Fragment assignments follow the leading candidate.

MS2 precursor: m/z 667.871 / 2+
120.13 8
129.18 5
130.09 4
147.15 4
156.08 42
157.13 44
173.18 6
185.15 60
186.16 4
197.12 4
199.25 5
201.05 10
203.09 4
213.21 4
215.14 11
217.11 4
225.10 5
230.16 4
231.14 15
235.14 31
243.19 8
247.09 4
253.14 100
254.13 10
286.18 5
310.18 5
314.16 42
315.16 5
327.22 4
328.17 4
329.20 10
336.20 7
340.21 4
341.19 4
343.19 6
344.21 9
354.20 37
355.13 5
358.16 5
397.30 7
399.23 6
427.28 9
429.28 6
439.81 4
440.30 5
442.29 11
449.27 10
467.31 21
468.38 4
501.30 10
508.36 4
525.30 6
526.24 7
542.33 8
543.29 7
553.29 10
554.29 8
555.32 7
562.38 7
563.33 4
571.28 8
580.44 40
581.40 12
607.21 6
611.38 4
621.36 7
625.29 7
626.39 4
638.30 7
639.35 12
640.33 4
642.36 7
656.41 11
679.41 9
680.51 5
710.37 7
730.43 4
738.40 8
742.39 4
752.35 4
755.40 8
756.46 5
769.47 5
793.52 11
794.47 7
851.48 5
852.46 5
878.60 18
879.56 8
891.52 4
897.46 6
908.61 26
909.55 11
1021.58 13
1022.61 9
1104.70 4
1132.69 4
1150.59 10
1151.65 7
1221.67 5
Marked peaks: y1 (156.08); y2 (253.14); y3 (354.20); y4 (467.31); y5 (580.44); y6 (679.41); y6^2 (340.21); y7 (793.52); y7^2 (397.30); y8 (908.61); y9 (1021.58); y10 (1150.59); y11 (1221.67); y11^2 (611.38); b2 (185.15); b3 (314.16); b4 (427.28); b5 (542.33); b6 (656.41); b7 (755.40); y2-H2O (235.14); y3-H2O (336.20); y4-H2O (449.27); y5-H2O (562.38); y8-NH3 (891.52); y10-H2O (1132.69); b6-H2O (638.30); b6-NH3 (639.35); b7-NH3 (738.40); b8-NH3 (851.48); a2 (157.13); a3 (286.18); a4 (399.23); y3 13C (355.13); y4 13C (468.38); y5 13C (581.40); b6-NH3 13C (640.33); y6 13C (680.51); b7 13C (756.46); y7 13C (794.47); y8 13C (909.55); y9 13C (1022.61)
Suggested sequence: LAELDNVILTPH, probability 99%
Modifications: none; Formula: C60H99N15O19; Matched intensity: 65%; Backbone bonds with an ion: 11 of 11; From protein: D-isomer specific 2-hydroxyacid dehydrogenase NAD-binding (Nmar_1258, A9A1H5); Location: 271-282; Measured neutral mass: 1333.727 Da

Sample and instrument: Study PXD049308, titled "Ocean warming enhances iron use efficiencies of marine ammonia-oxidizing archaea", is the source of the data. organism=Nitrosopumilus maritimus SCM1. Sample details: strain: SCM1; material: whole cells; medium: trace metal clean medium with 1 mM ammonia. Peptides were generated by digestion with trypsin. Note that the instrument was Orbitrap Fusion. Expect fragment mass errors of up to 0.5 m/z.